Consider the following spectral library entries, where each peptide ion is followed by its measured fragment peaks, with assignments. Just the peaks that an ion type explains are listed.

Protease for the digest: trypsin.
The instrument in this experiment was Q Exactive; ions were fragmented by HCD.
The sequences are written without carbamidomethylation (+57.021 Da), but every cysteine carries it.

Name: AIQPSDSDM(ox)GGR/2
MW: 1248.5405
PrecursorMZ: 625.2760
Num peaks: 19
101.07 70 imm(Q)
157.13 53 a2
175.12 11 y1
185.09 3 internal PS
185.13 36 b2
226.12 6 internal QP
242.15 5 internal IQ
289.16 5 y3
313.19 24 b3
436.19 8 y4
469.19 17 y9 2+
524.21 40 y10-H2O 2+
551.21 2 y5
638.26 10 y6
753.28 5 y7
840.31 8 y8
873.37 32 y9-CH4SO
937.36 100 y9
1048.39 5 y10-NH3
Estimated probability: 99%

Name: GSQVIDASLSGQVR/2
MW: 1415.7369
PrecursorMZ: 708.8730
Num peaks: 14
101.07 73 imm(Q)
175.12 31 y1
255.11 19 b3-H2O
273.12 56 b3
344.19 16 a4
372.19 45 b4
456.24 17 internal QVID
459.27 19 y4
546.30 32 y5
746.41 50 y7
817.45 34 y8
932.47 100 y9
1045.56 82 y10
1144.62 23 y11
Estimated probability: 99%

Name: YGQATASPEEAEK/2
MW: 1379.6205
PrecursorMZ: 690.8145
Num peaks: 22
101.07 57 imm(Q)
129.10 38 y1-H2O
136.08 65 imm(Y)
147.11 34 y1
186.09 18 internal GQ
200.10 20 internal QA
221.09 9 b2
257.12 15 internal GQA
276.16 9 y2
347.19 22 y3
349.15 70 b3
420.19 21 b4
476.23 9 y4
571.77 30 y11-H2O 2+
574.26 7 b6-H2O
600.27 7 y12-H2O 2+
681.81 27 p-H2O 2+
702.33 66 y6
789.36 70 y7
860.40 52 y8
961.44 100 y9
1032.48 88 y10
Estimated probability: 99%